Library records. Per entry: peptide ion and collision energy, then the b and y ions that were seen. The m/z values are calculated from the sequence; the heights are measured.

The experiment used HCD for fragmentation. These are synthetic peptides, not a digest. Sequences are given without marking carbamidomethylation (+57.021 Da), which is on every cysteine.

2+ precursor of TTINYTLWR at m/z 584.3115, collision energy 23
175.119 4 y1
203.103 47 b2
316.187 5 b3
361.198 16 y2
426.722 2 y6²⁺
430.230 10 b4
474.282 15 y3
483.264 36 y7²⁺
533.788 7 y8²⁺
575.330 69 y4
593.293 8 b5
694.341 2 b6
738.393 45 y5
807.425 1 b7
852.436 100 y6
965.520 78 y7
993.504 2 b8
1066.568 4 y8

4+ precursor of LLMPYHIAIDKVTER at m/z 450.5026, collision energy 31
175.119 14 y1
203.108 1 y3²⁺
227.175 34 b2
252.642 2 y4²⁺
304.162 4 y2
316.690 12 y5²⁺
358.216 1 b3
374.203 8 y6²⁺
394.559 11 y10³⁺
405.209 50 y3
430.745 8 y7²⁺
448.914 8 y11³⁺
466.264 15 y8²⁺
470.260 2 b8²⁺
481.265 100 y12³⁺
504.278 43 y4
522.806 17 y9²⁺
524.945 23 y13³⁺
584.315 1 b10²⁺
591.336 73 y10²⁺
632.373 20 y5
672.867 32 y11²⁺
721.394 75 y12²⁺
747.400 22 y6
786.914 2 y13²⁺
843.456 1 y14²⁺
860.484 12 y7
931.521 34 y8
939.512 1 b8
1044.605 18 y9
1181.664 2 y10

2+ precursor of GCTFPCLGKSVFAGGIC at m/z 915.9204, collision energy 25
179.048 71 y1
218.059 14 b2
292.133 24 y2
319.107 28 b3
349.154 13 y3
406.175 17 y4
466.175 8 b4
477.213 10 y5
624.281 13 y6
683.336 43 y13²⁺
713.336 7 b13²⁺
756.871 22 y14²⁺
836.343 8 b7
995.498 22 y10
1108.582 8 y11
1207.560 17 b11
1268.613 8 y12
1354.628 18 b12
1365.665 100 y13
1425.665 14 b13
1539.708 13 b15

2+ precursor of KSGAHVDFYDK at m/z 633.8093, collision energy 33
147.113 77 y1
216.134 9 b2
262.140 100 y2
273.156 3 b3
290.664 1 b6²⁺
344.193 9 b4
348.177 14 b7²⁺
421.711 10 b8²⁺
425.203 28 y3
462.217 21 y7²⁺
481.252 25 b5
497.735 4 y8²⁺
503.243 3 b9²⁺
526.246 28 y9²⁺
560.757 18 b10²⁺
569.762 51 y10²⁺
572.271 50 y4
580.320 24 b6
687.298 40 y5
695.347 38 b7
786.367 30 y6
842.416 21 b8
923.426 26 y7
994.463 6 y8
1005.479 19 b9
1051.484 23 y9
1120.506 30 b10
1138.516 46 y10

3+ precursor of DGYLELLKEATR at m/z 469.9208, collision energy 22
173.056 8 b2
175.119 1 y1
276.167 1 y2
302.674 4 y5²⁺
336.119 8 b3
347.204 2 y3
359.216 3 y6²⁺
415.758 8 y7²⁺
449.203 1 b4
476.246 7 y4
480.280 33 y8²⁺
536.822 100 y9²⁺
578.246 1 b5
604.341 2 y5
618.353 42 y10²⁺
646.864 11 y11²⁺
691.330 1 b6
717.425 1 y6
804.414 1 b7
830.509 1 y7
959.552 1 y8

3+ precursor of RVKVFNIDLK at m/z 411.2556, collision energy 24
147.113 9 y1
192.640 1 b3²⁺
256.177 1 b2
260.197 48 y2
315.708 2 b5²⁺
372.729 1 b6²⁺
375.213 3 y6²⁺
375.224 3 y3
384.272 4 b3
424.747 1 y7²⁺
429.271 3 b7²⁺
483.340 4 b4
486.785 100 b8²⁺
488.308 4 y4
488.795 1 y8²⁺
543.327 4 b9²⁺
602.351 6 y5
630.409 2 b5
744.452 1 b6
749.419 4 y6
848.488 1 y7
972.562 1 b8

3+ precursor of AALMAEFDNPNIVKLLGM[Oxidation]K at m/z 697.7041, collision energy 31
143.081 18 b2
147.113 8 y1
256.166 94 b3
294.148 3 y2
351.170 21 y3
353.220 2 y6²⁺
387.206 14 b4
458.243 8 b5
464.254 10 y4
564.844 29 y10²⁺
577.338 10 y5
587.286 3 b6
621.866 23 y11²⁺
679.379 22 y12²⁺
705.433 9 y6
752.913 46 y13²⁺
804.501 11 y7
817.435 51 y14²⁺
852.953 100 y15²⁺
917.585 5 y8
918.473 41 y16²⁺
975.015 10 y17²⁺
1031.628 2 y9
1128.681 24 y10
1242.724 5 y11
1357.751 4 y12
1504.819 2 y13

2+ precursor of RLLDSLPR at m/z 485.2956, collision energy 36
175.119 28 y1
270.192 1 b2
272.172 19 y2
383.277 5 b3
385.256 4 y3
472.288 100 y4
498.303 76 b4
585.336 32 b5
587.315 13 y5
698.420 33 b6
700.399 24 y6
795.472 5 b7
813.483 30 y7

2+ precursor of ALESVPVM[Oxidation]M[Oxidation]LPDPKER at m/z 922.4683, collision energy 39
175.119 10 y1
185.128 26 b2
304.162 2 y2
314.171 6 b3
401.203 4 b4
529.309 100 y4
574.776 1 y9²⁺
644.336 1 y5
672.836 2 y11²⁺
741.389 16 y6
854.473 4 y7
1001.508 2 y8
1344.665 2 y11

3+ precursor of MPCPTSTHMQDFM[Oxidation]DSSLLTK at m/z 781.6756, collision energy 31
147.113 24 y1
229.101 17 b2
248.160 50 y2
361.245 26 y3
389.131 73 b3
456.689 16 b8²⁺
474.329 4 y4
522.209 3 b9²⁺
561.361 4 y5
586.238 4 b10²⁺
587.232 3 b5
643.752 11 b11²⁺
648.393 23 y6
763.420 17 y7
784.858 12 y13²⁺
910.455 10 y8
912.370 12 b8
977.948 100 y17²⁺
1057.523 9 y9
1057.963 21 y18²⁺
1106.490 15 y19²⁺
1172.550 19 y10
1300.609 4 y11
1431.649 8 y12

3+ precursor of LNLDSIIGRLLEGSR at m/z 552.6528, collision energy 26
175.119 1 y1
228.134 36 b2
319.172 3 y3
341.218 5 b3
415.746 1 y7²⁺
444.257 12 y8²⁺
448.215 4 y4
456.245 2 b4
491.788 1 b9²⁺
500.799 20 y9²⁺
543.277 1 b5
548.330 1 b10²⁺
557.341 13 y10²⁺
561.299 2 y5
600.857 51 y11²⁺
656.361 1 b6
658.370 65 y12²⁺
674.383 1 y6
714.912 100 y13²⁺
771.934 43 y14²⁺

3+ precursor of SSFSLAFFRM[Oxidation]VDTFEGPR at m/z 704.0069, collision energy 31
175.071 26 b2
175.119 12 y1
272.172 11 y2
322.140 11 b3
329.193 24 y3
409.172 13 b4
458.236 6 y4
522.269 4 b9²⁺
593.293 3 b6
605.304 9 y5
612.296 10 y10²⁺
685.830 16 y11²⁺
706.352 28 y6
759.364 55 y12²⁺
794.882 100 y13²⁺
821.379 18 y7
851.424 46 y14²⁺
894.941 83 y15²⁺
920.447 5 y8
968.451 27 b17²⁺
968.475 27 y16²⁺

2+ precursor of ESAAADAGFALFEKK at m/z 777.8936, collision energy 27
147.113 12 y1
217.082 9 b2
275.208 25 y2
288.119 41 b3
359.156 30 b4
404.250 17 y3
430.193 18 b5
470.269 1 y8²⁺
505.787 7 y9²⁺
545.220 20 b6
551.319 33 y4
563.301 7 y10²⁺
598.819 22 y11²⁺
616.257 9 b7
634.338 39 y12²⁺
664.403 19 y5
669.856 55 y13²⁺
673.279 5 b8
713.372 29 y14²⁺
735.440 30 y6
820.347 6 b9
882.508 20 y7
891.384 8 b10
939.530 84 y8
1004.468 7 b11
1010.567 73 y9
1125.594 100 y10
1151.537 3 b12
1196.631 86 y11
1267.668 32 y12
1280.579 3 b13
1338.705 8 y13
1408.674 1 b14